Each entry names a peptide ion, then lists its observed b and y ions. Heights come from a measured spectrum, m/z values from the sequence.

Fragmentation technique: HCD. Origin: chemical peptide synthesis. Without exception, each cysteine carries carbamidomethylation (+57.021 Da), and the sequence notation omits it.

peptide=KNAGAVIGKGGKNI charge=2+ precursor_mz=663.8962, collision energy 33
243.145,0.42 "b2"
246.145,0.14 "y2"
314.182,0.20 "b3"
374.240,0.09 "y3"
431.261,0.07 "y4"
442.241,0.25 "b5"
488.283,0.25 "y5"
541.327,1.00 "b12++"
542.827,0.03 "y12++"
598.349,0.32 "b13++"
599.849,0.14 "y13++"
616.378,0.19 "y6"
654.393,0.36 "b7"
673.399,0.97 "y7"
711.415,0.12 "b8"
786.483,0.62 "y8"
839.510,0.23 "b9"
885.552,0.41 "y9"
896.531,0.06 "b10"
953.553,0.17 "b11"
956.589,0.12 "y10"
1013.610,0.39 "y11"
1081.648,0.07 "b12"
1084.647,0.45 "y12"
1198.690,0.32 "y13"

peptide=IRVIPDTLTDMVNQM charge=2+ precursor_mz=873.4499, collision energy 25
150.058,0.03 "y1"
270.192,0.04 "b2"
278.117,0.32 "y2"
369.261,0.06 "b3"
392.160,0.53 "y3"
454.782,0.03 "b8++"
482.345,1.00 "b4"
491.228,0.08 "y4"
505.306,0.03 "b9++"
562.819,0.48 "b10++"
622.269,0.04 "y5"
628.339,0.22 "b11++"
677.874,0.22 "b12++"
694.425,0.13 "b6"
734.895,0.16 "b13++"
795.472,0.08 "b7"
798.924,0.77 "b14++"
838.343,0.04 "y7"
908.556,0.28 "b8"
1009.604,0.16 "b9"
1124.631,0.39 "b10"
1255.672,0.47 "b11"
1264.555,0.26 "y11"
1354.740,0.91 "b12"
1468.783,0.35 "b13"

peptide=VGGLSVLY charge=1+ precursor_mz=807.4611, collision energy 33
157.097,0.12 "b2"
182.081,0.37 "y1"
214.119,0.70 "b3"
295.165,0.58 "y2"
327.203,0.81 "b4"
414.235,1.00 "b5"
513.303,0.44 "b6"
626.387,0.19 "b7"

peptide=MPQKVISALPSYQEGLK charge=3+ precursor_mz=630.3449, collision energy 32
147.113,0.10 "y1"
229.101,0.01 "b2"
260.197,0.02 "y2"
317.218,0.06 "y3"
349.207,0.02 "b6++"
357.159,0.02 "b3"
428.241,0.05 "b8++"
446.261,0.07 "y4"
461.237,0.61 "y8++"
484.784,0.01 "b9++"
485.254,0.03 "b4"
517.779,0.02 "y9++"
574.320,0.05 "y5"
584.323,0.06 "b5"
697.407,0.07 "b6"
737.383,0.15 "y6"
784.439,0.02 "b7"
815.419,0.02 "b15++"
824.415,0.31 "y7"
855.476,0.27 "b8"
879.493,0.02 "y16++"
921.468,1.00 "y8"
968.560,0.11 "b9"
1034.552,0.04 "y9"
1192.621,0.02 "y11"